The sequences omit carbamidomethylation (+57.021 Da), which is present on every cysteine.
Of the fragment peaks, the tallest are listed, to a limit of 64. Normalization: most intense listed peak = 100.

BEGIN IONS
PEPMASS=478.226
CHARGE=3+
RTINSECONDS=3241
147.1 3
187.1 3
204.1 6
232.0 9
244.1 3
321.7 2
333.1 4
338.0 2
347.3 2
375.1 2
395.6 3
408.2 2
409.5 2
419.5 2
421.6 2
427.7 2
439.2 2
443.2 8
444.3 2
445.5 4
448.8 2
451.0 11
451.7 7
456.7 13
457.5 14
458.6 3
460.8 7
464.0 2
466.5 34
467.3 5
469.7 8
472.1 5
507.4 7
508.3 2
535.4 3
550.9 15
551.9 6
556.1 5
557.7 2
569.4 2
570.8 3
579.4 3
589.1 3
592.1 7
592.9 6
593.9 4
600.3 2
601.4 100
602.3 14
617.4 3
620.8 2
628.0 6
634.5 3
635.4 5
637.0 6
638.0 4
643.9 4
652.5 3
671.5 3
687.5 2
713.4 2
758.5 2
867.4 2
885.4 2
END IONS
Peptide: CATSKPM(+15.99)FFAEK (99%)
Mods: oxidation on M7
Calculated mass: 1431.6527 Da
Matched intensity: 41%
Cleavages seen: 7 of 11
Residues the ladder does not order: P6-A10
Fragment matches: {"147.1": "y1+", "204.1": "a2+", "232.0": "b2+", "333.1": "b3+", "443.2": "y7++", "507.4": "y8++", "550.9": "y9++", "579.4": "b10++", "601.4": "y10++", "637.0": "y11++", "643.9": "b11++", "885.4": "y7+"}

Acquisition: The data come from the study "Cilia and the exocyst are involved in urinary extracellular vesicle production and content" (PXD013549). Taxon: Canis lupus familiaris. Peptides were generated by digestion with trypsin. The spectra were recorded on LTQ Orbitrap Elite. Fragment m/z values are accurate only to about 0.5.